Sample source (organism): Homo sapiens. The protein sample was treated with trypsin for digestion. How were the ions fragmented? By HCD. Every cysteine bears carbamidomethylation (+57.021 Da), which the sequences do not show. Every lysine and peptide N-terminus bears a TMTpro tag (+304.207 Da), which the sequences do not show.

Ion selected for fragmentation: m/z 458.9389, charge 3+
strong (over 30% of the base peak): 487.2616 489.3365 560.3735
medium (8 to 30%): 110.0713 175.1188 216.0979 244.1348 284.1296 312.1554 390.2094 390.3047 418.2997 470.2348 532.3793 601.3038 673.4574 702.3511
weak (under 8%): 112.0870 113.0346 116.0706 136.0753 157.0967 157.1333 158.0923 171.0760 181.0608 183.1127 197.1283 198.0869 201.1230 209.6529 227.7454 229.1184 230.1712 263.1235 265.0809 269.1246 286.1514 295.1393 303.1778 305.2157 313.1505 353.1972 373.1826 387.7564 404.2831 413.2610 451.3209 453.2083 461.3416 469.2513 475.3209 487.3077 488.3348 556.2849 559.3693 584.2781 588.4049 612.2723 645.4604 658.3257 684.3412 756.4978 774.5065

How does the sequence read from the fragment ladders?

The precursor appears at m/z 458.9389 with charge 3+; its neutral mass is 1373.795 Da.

Here is the y series, read from the C-terminus and starting from water plus a proton (19.018):
y1 175.1188: +156.1010 = R
y2 303.1778: +128.0590 = Q
y3 390.2094: +87.0316 = S
y4 487.2616: +97.0522 = P
y5 601.3038: +114.0422 = N
y6 702.3511: +101.0473 = T
Final y -> MH+: 672.45 = a gap, left open

Take a proton (1.007) as the start and read the b series from the N-terminus:
b1 418.2997: +417.2924 = L/I with the terminal +304.21
b2 489.3365: +71.0368 = A
b3 560.3735: +71.0370 = A
b4 673.4574: +113.0839 = L/I
b5 774.5065: +101.0491 = T

The matching peptide is IAAITNPSQR; 1373.795 Da is its calculated mass. Caveat: nothing in these steps tells L from I.

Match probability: 99%
Peak identities:
175.1188  y1
303.1778  y2
390.2094  y3
487.2616  y4
244.1348  y4^2+
601.3038  y5
702.3511  y6
418.2997  b1
489.3365  b2
560.3735  b3
673.4574  b4
774.5065  b5
158.0923  y1-NH3
286.1514  y2-NH3
373.1826  y3-NH3
469.2513  y4-H2O
470.2348  y4-NH3
584.2781  y5-NH3
684.3412  y6-H2O
756.4978  b5-H2O
390.3047  a1
461.3416  a2
532.3793  a3
645.4604  a4
198.0869  TN-H2O internal
216.0979  TN internal
295.1393  TNP-H2O internal
313.1505  TNP internal
112.0870  R-NH3 immonium
305.2157  cleaved tag